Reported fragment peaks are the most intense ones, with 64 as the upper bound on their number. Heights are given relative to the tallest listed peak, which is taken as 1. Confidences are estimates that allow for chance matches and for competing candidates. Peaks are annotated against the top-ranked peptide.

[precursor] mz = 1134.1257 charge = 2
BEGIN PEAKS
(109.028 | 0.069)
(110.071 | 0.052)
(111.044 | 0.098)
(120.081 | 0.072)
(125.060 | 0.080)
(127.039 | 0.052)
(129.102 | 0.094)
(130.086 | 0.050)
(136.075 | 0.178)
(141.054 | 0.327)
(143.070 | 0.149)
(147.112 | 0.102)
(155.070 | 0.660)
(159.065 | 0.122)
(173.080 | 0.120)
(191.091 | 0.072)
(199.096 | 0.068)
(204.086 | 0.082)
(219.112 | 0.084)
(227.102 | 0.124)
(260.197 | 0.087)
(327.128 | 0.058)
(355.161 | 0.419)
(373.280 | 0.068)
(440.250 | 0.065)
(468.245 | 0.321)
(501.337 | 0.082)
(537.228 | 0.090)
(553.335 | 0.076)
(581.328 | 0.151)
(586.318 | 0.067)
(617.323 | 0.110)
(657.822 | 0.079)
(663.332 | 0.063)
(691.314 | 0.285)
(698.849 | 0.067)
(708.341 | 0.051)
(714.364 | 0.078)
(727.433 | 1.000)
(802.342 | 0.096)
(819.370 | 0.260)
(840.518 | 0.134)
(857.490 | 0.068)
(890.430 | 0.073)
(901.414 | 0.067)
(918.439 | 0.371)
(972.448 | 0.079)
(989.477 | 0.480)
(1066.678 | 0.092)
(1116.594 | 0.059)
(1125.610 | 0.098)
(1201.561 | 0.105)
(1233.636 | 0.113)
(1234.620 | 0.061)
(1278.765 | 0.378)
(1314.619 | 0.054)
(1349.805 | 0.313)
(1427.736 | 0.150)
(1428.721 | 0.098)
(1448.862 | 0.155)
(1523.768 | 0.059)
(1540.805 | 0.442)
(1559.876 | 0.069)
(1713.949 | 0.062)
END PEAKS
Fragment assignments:
mz,ion
147.112,y1 +K
260.197,y2 +I
373.280,y3 +I
501.337,y4 +Q
727.433,y6 +PE
840.518,y7 +L
1066.678,y9 +LL
1278.765,y11 +PD
1349.805,y12 +A
1448.862,y13 +V
857.490,y15++ +HQ
327.128,b4
691.314,b7 +NLH
819.370,b8 +Q
918.439,b9 +V
989.477,b10 +A
1201.561,b12 +PD
657.822,b13++ +L
1427.736,b14 +L
714.364,b14++
1540.805,b15 +L
129.102,y1-H2O
130.086,y1-NH3
1559.876,y14-NH3
537.228,b6-NH3
802.342,b8-NH3
901.414,b9-NH3
972.448,b10-NH3
1523.768,b15-NH3
1125.610,parent-NH3++
227.102,internal PE
355.161,internal PEQ
468.245,internal LPEQ
581.328,internal PEQII
110.071,immonium H
Candidate: GPGDNLHQVAPDLLLPEQIIK, probability 0.99
Modified residues: none
Formula: C102H167N27O31
Calculated monoisotopic mass: 2266.2321 Da
Share of listed intensity explained: 67%
Bond coverage: 14 of 20
Order not shown by the fragments: G1-D4, N5-L6, P11-D12, P16-E17

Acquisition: organism=Homo sapiens. Conditions of this sample: material: ejaculated spermatozoa. The sample was digested using trypsin. Fragmentation = HCD.